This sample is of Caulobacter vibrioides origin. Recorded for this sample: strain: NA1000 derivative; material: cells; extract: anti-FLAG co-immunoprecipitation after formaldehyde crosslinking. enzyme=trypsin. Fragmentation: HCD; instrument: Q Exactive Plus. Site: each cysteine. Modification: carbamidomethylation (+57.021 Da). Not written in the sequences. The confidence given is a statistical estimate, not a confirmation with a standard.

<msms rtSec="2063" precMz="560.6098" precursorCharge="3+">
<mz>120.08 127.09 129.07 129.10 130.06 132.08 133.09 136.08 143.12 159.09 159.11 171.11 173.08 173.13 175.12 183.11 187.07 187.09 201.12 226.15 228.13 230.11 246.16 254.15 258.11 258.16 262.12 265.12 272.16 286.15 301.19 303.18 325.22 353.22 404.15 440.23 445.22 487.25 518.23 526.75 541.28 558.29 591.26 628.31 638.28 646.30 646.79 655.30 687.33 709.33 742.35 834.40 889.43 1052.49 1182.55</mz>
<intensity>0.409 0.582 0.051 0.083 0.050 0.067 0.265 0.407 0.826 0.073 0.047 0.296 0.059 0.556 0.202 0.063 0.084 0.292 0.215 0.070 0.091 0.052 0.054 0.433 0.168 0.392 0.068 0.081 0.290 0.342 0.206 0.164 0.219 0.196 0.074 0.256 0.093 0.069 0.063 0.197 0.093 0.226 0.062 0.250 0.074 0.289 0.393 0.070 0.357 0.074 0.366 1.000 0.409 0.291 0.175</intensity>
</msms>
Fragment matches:
y1 175.12
y2 246.16
y3 303.18
y4 440.23
y5 541.28
y6 628.31
y7 742.35
y8 889.43
y8(2+) 445.22
y9(2+) 526.75
y10(2+) 591.26
y11(2+) 655.30
b2 171.11
b3 272.16
b9 1052.49
y3-NH3 286.15
y9-NH3(2+) 518.23
y11-H2O(2+) 646.30
y11-NH3(2+) 646.79
b3-H2O 254.15
b4-H2O 353.22
b13-NH3(2+) 709.33
a2 143.12
internal GA 129.07
internal TV-CO 173.13
internal TV-H2O 183.11
internal TV 201.12
internal VQ 228.13
internal QE-CO 230.11
internal QE 258.11
internal FN 262.12
imm. F 120.08
imm. Y 136.08
Candidate peptides:
- GLTVQEYFNSTHGAR | near certain
PTMs: none
Chemical formula: C73H110N22O24
Theoretical neutral mass: 1678.8063 Da
Intensity explained: 63%
Cleavages seen: 13 of 14
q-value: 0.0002
From protein: DNA-directed RNA polymerase subunit beta' (rpoC, Q9AAU1)
Precursor neutral mass: 1678.808 Da
Order taken from the database: G1-L2